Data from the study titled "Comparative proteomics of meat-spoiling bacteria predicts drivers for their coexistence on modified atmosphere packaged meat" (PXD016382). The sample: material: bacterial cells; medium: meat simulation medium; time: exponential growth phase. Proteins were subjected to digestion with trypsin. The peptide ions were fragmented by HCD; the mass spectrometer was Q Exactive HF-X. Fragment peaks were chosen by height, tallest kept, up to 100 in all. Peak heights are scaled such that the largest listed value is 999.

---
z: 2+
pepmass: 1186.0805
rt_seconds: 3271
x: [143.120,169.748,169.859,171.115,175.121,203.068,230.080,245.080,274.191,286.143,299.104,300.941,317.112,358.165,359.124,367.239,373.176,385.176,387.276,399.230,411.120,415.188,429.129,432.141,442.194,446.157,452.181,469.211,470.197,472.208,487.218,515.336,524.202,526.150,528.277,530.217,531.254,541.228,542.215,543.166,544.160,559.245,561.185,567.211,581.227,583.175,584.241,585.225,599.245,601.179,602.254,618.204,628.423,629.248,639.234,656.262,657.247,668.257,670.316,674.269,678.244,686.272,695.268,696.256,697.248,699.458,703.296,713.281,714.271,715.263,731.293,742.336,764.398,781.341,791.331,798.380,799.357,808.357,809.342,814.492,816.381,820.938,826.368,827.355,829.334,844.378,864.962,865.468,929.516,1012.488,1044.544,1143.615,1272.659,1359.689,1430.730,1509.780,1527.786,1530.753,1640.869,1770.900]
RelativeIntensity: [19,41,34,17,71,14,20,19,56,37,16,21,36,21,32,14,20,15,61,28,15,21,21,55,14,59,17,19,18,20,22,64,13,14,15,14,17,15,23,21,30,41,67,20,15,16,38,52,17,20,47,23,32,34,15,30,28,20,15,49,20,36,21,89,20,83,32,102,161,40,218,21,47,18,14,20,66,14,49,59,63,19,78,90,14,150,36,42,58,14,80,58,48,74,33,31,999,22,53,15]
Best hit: GIDSNDEIPASEVDDDALQIVR
Estimated probability: 0.99
Modified residues: none; Chemical formula: C98H159N27O41; Theoretical neutral mass: 2370.1187 Da; Precursor error: +11.7 ppm; Share of listed intensity explained: 72%; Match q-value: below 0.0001; Measured neutral mass: 2370.146 Da
Peak assignments: 143.120 is a2; 171.115 is b2; 175.121 is y1; 203.068 is internal DS; 230.080 is internal ND; 245.080 is internal DE; 274.191 is y2; 286.143 is b3; 299.104 is internal DSN-H2O; 317.112 is internal DSN; 358.165 is internal DEI; 359.124 is internal NDE; 373.176 is b4; 385.176 is internal PASE; 387.276 is y3; 415.188 is internal DDAL; 432.141 is internal DSND; 446.157 is internal SNDE; 469.211 is b5-H2O; 470.197 is b5-NH3; 472.208 is internal NDEI; 487.218 is b5; 515.336 is y4; 584.241 is b6-H2O; 585.225 is b6-NH3; 602.254 is b6; 628.423 is y5; 699.458 is y6; 703.296 is a7; 713.281 is b7-H2O; 714.271 is b7-NH3; 731.293 is b7; 764.398 is y14++; 814.492 is y7; 816.381 is a8; 820.938 is y15++; 826.368 is b8-H2O; 827.355 is b8-NH3; 844.378 is b8; 929.516 is y8; 1044.544 is y9; 1143.615 is y10; 1272.659 is y11; 1359.689 is y12; 1430.730 is y13; 1509.780 is y14-H2O; 1527.786 is y14; 1640.869 is y15